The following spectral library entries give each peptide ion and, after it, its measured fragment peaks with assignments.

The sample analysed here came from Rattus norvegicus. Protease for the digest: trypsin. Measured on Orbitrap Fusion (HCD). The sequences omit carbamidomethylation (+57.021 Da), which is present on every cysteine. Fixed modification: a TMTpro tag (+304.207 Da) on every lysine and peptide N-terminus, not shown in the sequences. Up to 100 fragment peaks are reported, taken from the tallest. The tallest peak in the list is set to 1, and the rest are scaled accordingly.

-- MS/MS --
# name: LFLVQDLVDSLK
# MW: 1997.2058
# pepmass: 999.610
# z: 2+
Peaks
120.081 : 0.027 imm. F
122.361 : 0.014
153.480 : 0.018
161.586 : 0.020
161.688 : 0.018
165.082 : 0.021
173.499 : 0.295
175.119 : 0.027
176.159 : 0.020
195.504 : 0.020
201.123 : 0.037 internal SL
207.882 : 0.019
211.722 : 0.019
226.800 : 0.020
228.134 : 0.024 internal VQ
230.170 : 0.365
232.176 : 0.049
233.180 : 0.158
243.945 : 0.021
244.093 : 0.044 internal QD
244.606 : 0.024
248.194 : 0.033
261.159 : 0.058 internal FL
289.094 : 0.024
294.030 : 0.023
304.230 : 0.040
305.214 : 0.388 cleaved tag
310.924 : 0.025
323.225 : 0.033
328.186 : 0.031 internal DLV
336.293 : 0.024
343.161 : 0.050 internal VQD
348.256 : 0.036
352.113 : 0.022
352.505 : 0.022
357.176 : 0.056 internal QDL
369.140 : 0.023
382.275 : 0.023
388.287 : 0.074
389.264 : 0.023
390.303 : 0.369 a1
401.214 : 0.025
409.644 : 0.023
418.298 : 1.000 b1
450.317 : 0.033
451.301 : 0.038
451.319 : 0.694 y1
456.244 : 0.043 internal LVQD
461.572 : 0.021
478.963 : 0.025
492.750 : 0.025
505.330 : 0.029
537.372 : 0.125 a2
564.403 : 0.175 y2
565.366 : 0.791 b2
603.315 : 0.044
633.426 : 0.027 y3-H2O
650.455 : 0.121 a3
651.435 : 0.562 y3
678.450 : 0.788 b3
705.830 : 0.027
748.451 : 0.035 y4-H2O
749.523 : 0.066 a4
766.463 : 0.334 y4
777.519 : 0.487 b4
864.481 : 0.030
865.530 : 0.181 y5
889.076 : 0.027
905.577 : 0.169 b5
978.614 : 0.158 y6
990.600 : 0.047 precursor-H2O²⁺
1020.603 : 0.498 b6
1093.641 : 0.151 y7
1105.694 : 0.031 a7
1133.687 : 0.200 b7
1204.680 : 0.036 y8-NH3
1221.699 : 0.117 y8
1232.756 : 0.070 b8
1320.770 : 0.081 y9
1347.781 : 0.099 b9
1383.785 : 0.028
1433.849 : 0.029 y10
1435.819 : 0.030
1492.631 : 0.032
1580.920 : 0.063 y11
1769.056 : 0.037
1838.073 : 0.054
1841.081 : 0.058
1842.092 : 0.085
1844.099 : 0.075
1905.571 : 0.031
1927.827 : 0.030
Estimated confidence: 99%